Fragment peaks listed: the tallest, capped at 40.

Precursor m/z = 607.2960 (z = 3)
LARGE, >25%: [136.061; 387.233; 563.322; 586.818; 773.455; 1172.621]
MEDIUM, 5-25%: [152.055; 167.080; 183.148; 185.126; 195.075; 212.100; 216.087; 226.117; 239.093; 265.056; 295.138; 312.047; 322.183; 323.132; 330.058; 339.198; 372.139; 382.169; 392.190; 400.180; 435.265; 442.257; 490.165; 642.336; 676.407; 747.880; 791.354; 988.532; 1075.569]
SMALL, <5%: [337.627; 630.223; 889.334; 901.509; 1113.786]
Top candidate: ASPS[+79.9663]PQPSSQPLQIHR[+10.0083] (0.60); AS[+79.9663]PSPQPSSQPLQIHR[+10.0083] (0.35)
Localization is not certain.
Source protein: Echinoderm microtubule-associated protein-like 4 (EML4, Q9HC35) | Protein's organism: Homo sapiens
Assignments, taking the likeliest candidate:
773.455: y6
563.322: y4
586.818: y10++
387.233: y6++
1172.621: y10
490.165: internal PS[+79.9663]PQ
435.265: y3
185.126: y1
322.183: y2
265.056: internal PS[+79.9663]
676.407: y5
226.117: internal PQ
400.180: internal QPSS
339.198: internal QPL
988.532: y8
1075.569: y9
642.336: y11-NH3++
630.223: b6-H2O
901.509: y7

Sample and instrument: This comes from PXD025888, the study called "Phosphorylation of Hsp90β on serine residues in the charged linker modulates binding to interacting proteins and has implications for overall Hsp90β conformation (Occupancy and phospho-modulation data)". Sample from Homo sapiens. The instrument in this experiment was Orbitrap Fusion.